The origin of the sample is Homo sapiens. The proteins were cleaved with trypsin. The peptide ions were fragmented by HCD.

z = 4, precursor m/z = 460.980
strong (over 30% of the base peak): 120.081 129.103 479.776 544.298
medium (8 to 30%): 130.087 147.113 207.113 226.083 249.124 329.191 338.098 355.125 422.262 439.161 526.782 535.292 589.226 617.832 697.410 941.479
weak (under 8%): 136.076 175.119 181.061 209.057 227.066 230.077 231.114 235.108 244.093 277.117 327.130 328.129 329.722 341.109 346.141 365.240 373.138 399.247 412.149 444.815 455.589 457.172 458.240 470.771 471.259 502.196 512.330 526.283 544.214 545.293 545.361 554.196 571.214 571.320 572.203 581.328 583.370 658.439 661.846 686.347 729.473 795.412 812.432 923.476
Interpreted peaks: [(120.081, "imm. F"), (129.103, "y1-H2O"), (130.087, "y1-NH3"), (147.113, "y1"), (207.113, "int(FS-CO)"), (226.083, "b2-H2O"), (227.066, "b2-NH3"), (230.077, "int(DN)"), (235.108, "int(FS)"), (244.093, "b2"), (249.124, "int(EF-CO)"), (277.117, "int(EF)"), (329.722, "y6²⁺"), (355.125, "b3-H2O"), (365.240, "y7²⁺"), (373.138, "b3"), (399.247, "int(RGGK)"), (422.262, "y8²⁺"), (470.771, "y9-H2O²⁺"), (471.259, "y9-NH3²⁺"), (479.776, "y9²⁺"), (502.196, "b4-H2O"), (535.292, "y10-H2O²⁺"), (544.298, "y10²⁺"), (589.226, "b5-H2O"), (617.832, "y11²⁺"), (658.439, "y6"), (729.473, "y7")]
Best hit: ENEFSFEDNAIRGGKK - 90%
Bonds covered: 9 of 15; Stretches of unproven order: E1-N2, F4-S5, I11-K15